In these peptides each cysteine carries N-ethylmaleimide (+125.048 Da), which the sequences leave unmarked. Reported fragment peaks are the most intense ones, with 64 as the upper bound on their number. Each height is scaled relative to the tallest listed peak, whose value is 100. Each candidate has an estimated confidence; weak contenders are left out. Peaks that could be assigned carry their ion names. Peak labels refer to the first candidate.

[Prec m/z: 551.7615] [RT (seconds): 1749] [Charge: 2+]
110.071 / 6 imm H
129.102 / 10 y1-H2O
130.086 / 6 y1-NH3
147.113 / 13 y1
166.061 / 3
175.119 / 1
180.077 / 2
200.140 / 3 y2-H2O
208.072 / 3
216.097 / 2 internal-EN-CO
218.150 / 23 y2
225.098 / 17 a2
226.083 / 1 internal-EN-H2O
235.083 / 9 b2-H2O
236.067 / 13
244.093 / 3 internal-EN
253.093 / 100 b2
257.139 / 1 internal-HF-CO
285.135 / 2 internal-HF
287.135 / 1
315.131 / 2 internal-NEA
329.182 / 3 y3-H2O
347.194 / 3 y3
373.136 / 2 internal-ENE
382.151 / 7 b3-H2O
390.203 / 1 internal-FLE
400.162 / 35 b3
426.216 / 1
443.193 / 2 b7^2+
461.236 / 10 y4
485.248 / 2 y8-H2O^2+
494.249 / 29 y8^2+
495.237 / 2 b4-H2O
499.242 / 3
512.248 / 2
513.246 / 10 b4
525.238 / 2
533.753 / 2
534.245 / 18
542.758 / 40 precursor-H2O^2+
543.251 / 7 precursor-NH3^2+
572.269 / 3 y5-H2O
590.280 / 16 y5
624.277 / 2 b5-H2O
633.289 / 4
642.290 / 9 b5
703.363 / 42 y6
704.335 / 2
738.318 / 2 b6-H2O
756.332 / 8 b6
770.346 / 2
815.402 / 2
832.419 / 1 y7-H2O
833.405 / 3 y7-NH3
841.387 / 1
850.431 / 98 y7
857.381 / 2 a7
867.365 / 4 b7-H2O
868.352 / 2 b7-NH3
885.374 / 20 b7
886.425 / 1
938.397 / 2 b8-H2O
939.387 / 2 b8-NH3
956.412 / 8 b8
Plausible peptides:
* DHFLENEAK (99%)
Formula: C48H71N13O17; Monoisotopic mass: 1101.5091 Da; Precursor mass error: -0.6 ppm; Matched intensity: 90%; Bonds covered: 8 of 8; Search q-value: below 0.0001; Specificity: one end was not made by the enzyme; Residues the ladder does not order: none

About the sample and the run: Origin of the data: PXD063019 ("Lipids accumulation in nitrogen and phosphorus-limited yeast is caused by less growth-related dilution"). The study's record names Yarrowia lipolytica and Rhodotorula toruloides. Recorded for this sample: strain: IFO0880; material: cells; method: label-free data-dependent acquisition, Orbitrap Fusion Lumos. Protein digestion was performed with trypsin. Fragmentation was done with HCD.